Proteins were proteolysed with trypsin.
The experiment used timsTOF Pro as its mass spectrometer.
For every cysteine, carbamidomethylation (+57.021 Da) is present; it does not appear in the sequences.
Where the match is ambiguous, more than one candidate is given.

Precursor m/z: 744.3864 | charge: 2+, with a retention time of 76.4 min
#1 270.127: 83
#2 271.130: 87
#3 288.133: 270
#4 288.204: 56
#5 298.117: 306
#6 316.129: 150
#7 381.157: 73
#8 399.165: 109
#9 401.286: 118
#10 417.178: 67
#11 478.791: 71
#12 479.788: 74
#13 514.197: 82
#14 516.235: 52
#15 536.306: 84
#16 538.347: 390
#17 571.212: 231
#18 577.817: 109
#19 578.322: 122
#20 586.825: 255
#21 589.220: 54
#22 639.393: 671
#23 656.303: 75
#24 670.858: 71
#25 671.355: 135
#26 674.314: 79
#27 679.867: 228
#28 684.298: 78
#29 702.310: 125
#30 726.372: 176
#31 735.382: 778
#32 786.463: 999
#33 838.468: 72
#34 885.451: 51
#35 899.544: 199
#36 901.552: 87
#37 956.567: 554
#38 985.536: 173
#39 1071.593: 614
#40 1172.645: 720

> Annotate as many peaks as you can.
y2 +LR at 288.20, y3 +I at 401.29, y4 +H at 538.35, y5 +T at 639.39, y6 +F at 786.46, y7 +L at 899.54, y8 +G at 956.57, y8++ at 478.79, y9 +D at 1071.59, y9++ at 536.31, y10 +T at 1172.65, y10++ at 586.83, y11++ +W at 679.87, b2 +EW at 316.13, b3 +T at 417.18, b5 +DG at 589.22, b6 +L at 702.31, y10-H2O++ at 577.82, y11-H2O++ at 670.86, y11-NH3++ at 671.36, b2-H2O at 298.12, b3-H2O at 399.17, b4-H2O at 514.20, b5-H2O at 571.21, b6-H2O at 684.30, a2 at 288.13, a6 at 674.31, precursor-H2O++ at 735.38, y10-H2O++ isotope at 578.32

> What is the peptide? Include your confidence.
EWTDGLFTHILR, probability 0.99

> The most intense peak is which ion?
Ion: y6. m/z: 786.463. Corresponds to the last 6 residues (FTHILR), charge 1+.

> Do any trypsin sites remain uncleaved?
None.

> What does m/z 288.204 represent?
The peak at m/z 288.204 belongs to y2, i.e. the last 2 residues (LR), charge 1+.

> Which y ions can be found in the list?
y2, y3, y4, y5, y6, y7, y8, y9, y10 and y11.